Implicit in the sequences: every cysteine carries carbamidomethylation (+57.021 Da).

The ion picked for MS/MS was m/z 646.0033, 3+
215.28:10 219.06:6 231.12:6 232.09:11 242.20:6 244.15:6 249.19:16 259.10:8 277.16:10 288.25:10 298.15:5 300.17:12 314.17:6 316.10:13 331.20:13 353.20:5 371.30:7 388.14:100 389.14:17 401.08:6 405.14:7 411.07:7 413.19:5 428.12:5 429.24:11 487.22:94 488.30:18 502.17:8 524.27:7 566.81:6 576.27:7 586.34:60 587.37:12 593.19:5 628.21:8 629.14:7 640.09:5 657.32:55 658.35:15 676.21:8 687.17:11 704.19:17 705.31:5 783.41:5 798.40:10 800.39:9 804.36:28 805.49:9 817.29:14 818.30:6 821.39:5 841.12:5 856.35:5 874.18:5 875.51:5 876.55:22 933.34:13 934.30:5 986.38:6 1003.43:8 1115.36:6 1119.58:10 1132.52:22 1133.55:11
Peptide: LYQNGQIGEEFAVVGVGR
Assignment confidence: 99%
Lower-ranked matches: -
PTMs: none; Error: +1.6 ppm; From protein: Glucose-6-phosphate 1-dehydrogenase (zwf, P54547); Position in protein: 32-49; Stretches of unproven order: L1-Y2, N4-G5, G17-R18
Peak identities: 388.14 is y4, 487.22 is y5, 586.34 is y6, 657.32 is y7, 804.36 is y8, 1132.52 is b10, 488.30 is y5 M+1, 704.19 is b6, 389.14 is y4 M+1, 249.19 is a2, 658.35 is y7 M+1, 817.29 is b7, 331.20 is y3, 933.34 is y9, 587.37 is y6 M+1, 1133.55 is b10 M+1, 687.17 is b6-NH3, 232.09 is y2, 1119.58 is y11, 277.16 is b2, 800.39 is b7-NH3, 805.49 is y8 M+1, 259.10 is b2-H2O, 1003.43 is b9, 405.14 is b3, 576.27 is b5, 566.81 is b10++, 818.30 is b7 M+1, 244.15 is y5++, 314.17 is y3-NH3, 705.31 is b6 M+1, 856.35 is b8-H2O, 874.18 is b8, 934.30 is y9 M+1

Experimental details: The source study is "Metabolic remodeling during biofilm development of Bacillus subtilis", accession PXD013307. Material from Bacillus subtilis subsp. subtilis NCIB 3610 = ATCC 6051 = DSM 10 was analysed. Sample details: strain: NCIB 3610; material: pellicle biofilm cells; time: 28 h. Peptides were produced with trypsin as the protease. Spectra were acquired by HCD fragmentation. Fragment m/z values are accurate only to about 0.5.